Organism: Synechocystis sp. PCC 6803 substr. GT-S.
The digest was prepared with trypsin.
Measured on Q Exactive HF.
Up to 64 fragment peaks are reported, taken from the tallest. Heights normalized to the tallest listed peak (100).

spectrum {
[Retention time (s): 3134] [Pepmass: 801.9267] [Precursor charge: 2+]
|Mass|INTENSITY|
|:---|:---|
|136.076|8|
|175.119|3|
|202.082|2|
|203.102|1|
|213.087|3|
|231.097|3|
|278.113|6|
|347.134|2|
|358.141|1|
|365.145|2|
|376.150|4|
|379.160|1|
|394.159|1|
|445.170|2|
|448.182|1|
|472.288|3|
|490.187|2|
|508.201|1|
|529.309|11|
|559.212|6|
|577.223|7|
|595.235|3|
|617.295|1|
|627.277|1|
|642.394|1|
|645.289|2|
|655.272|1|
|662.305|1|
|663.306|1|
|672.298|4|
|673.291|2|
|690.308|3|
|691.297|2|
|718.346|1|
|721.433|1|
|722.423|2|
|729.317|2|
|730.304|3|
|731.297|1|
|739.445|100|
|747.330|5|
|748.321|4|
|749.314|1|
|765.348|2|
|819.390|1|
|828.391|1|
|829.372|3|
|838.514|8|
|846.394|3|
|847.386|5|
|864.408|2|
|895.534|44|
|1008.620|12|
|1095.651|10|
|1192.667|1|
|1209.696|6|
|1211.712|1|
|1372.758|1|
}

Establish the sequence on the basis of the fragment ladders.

At charge 2+, a precursor m/z of 801.9267 gives a neutral mass of 1601.839 Da.

The y-ion series, read from the C-terminus, with a start of 19.018 (water plus a proton):
y1 175.119: +156.101 = R
y 472.288: +297.169 = an unread stretch
y 529.309: +57.021 = G
y 642.394: +113.085 = L/I
y 739.445: +97.051 = P
y 838.514: +99.069 = V
y 895.534: +57.020 = G
y 1008.620: +113.086 = L/I
y 1095.651: +87.031 = S
y 1209.696: +114.045 = N
y 1372.758: +163.062 = Y
Last y -> MH+ (whole peptide): 230.09 = possibly E + T (order not shown)

b series | from N-terminus | start H+ (1.007):
b2 231.097: +230.090 = possibly E + T, or M + V (order not shown)
b3 394.159: +163.062 = Y
b4 508.201: +114.042 = N
b5 595.235: +87.034 = S
b7 765.348: +170.113 = possibly A + V, or G + L/I (order not shown)
b8 864.408: +99.060 = V

Partial sequence: <gap 230.090>YNSLGVPLG<gap 297.169>R. Each L may be isoleucine.

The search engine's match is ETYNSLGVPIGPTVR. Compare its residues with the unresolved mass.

- ET: calculated 230.090, observed 230.090
- PTV: calculated 297.169, observed 297.169
Calculated mass 1601.841 Da; observed 1601.839 Da.

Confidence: 99%
Peak annotations:
136.076,imm Y
175.119,y1
202.082,int(NS)
203.102,a2
213.087,b2-H2O
231.097,b2
278.113,int(YN)
347.134,int(YNS-H2O)
365.145,int(YNS)
376.150,b3-H2O
379.160,int(TYN)
394.159,b3
472.288,y4
508.201,b4
529.309,y5
577.223,b5-H2O
595.235,b5
642.394,y6
690.308,b6-H2O
691.297,b6-NH3
721.433,y7-H2O
722.423,y7-NH3
739.445,y7
747.330,b7-H2O
748.321,b7-NH3
765.348,b7
838.514,y8
846.394,b8-H2O
847.386,b8-NH3
864.408,b8
895.534,y9
1008.620,y10
1095.651,y11
1192.667,y12-NH3
1209.696,y12
1372.758,y13